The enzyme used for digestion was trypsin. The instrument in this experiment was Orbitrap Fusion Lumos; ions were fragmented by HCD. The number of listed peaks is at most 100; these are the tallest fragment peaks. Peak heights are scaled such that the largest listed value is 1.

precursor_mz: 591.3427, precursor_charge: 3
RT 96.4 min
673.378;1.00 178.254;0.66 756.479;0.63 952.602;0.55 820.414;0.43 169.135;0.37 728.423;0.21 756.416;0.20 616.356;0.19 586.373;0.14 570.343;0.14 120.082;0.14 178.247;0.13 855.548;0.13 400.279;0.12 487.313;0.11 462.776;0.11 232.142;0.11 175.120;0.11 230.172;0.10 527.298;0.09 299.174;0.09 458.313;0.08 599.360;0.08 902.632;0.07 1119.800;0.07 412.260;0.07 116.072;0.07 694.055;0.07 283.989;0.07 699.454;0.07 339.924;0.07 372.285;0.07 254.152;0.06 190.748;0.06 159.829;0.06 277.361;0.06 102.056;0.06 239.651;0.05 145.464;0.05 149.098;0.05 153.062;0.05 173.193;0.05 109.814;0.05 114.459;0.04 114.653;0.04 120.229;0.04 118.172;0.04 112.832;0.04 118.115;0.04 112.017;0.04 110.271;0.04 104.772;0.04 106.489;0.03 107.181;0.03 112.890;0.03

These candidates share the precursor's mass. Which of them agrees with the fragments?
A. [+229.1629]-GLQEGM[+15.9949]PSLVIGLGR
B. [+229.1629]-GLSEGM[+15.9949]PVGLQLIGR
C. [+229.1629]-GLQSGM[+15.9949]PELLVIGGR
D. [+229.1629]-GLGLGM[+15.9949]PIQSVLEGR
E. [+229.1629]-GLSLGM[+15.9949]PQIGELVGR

B: [+229.1629]-GLSEGM[+15.9949]PVGLQLIGR. Matched b and y ion counts: 3 for A, 13 for B, 3 for C, 3 for D and 4 for E.

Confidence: 0.99
Peaks accounted for: {"102.056": "immonium E", "175.120": "y1", "230.172": "tag ion", "232.142": "y2", "254.152": "internal PVG", "299.174": "internal GLQ", "372.285": "a2", "400.279": "b2", "412.260": "internal GLQL", "458.313": "y4", "487.313": "b3", "586.373": "y5", "616.356": "b4", "673.378": "b5", "699.454": "y6", "756.416": "b6-CH4SO", "756.479": "y7", "820.414": "b6", "855.548": "y8", "952.602": "y9"}